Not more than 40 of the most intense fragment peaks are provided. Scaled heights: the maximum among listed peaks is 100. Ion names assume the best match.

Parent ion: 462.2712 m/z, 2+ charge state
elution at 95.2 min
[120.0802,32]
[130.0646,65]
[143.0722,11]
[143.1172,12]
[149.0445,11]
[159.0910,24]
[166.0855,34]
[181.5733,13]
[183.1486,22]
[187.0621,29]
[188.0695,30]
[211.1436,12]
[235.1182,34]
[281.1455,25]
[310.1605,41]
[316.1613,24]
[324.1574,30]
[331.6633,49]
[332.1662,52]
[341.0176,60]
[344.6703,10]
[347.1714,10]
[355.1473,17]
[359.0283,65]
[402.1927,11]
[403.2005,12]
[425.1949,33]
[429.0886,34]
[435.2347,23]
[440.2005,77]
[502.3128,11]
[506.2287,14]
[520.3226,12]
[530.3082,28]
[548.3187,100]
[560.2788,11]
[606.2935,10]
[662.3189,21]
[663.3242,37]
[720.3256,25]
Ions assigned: 166.09 -> y1+, 235.12 -> b2+, 435.23 -> b4+, 548.32 -> b5+, 530.31 -> b5-H2O+, 520.32 -> a5+, 120.08 -> imm F
Rank 1: HPSLIPLF
Confidence: confident, 98%
Monoisotopic mass: 922.5276 Da
Precursor error: +0.2 ppm
Explained intensity: 23%
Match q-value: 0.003
Protein match: Cytochrome c oxidase subunit NDUFA4 (NDUFA4, O00483)
Residues: 12-19
Measured neutral mass: 922.528 Da
Cleavage: one end was not made by the enzyme
Residues the ladder does not order: H1-P2, S3-L4, P6-L7

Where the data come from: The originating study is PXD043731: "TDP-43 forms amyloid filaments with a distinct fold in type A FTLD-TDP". Taxon: Homo sapiens. For digestion, chymotrypsin was used. These are HCD spectra acquired on Orbitrap Eclipse.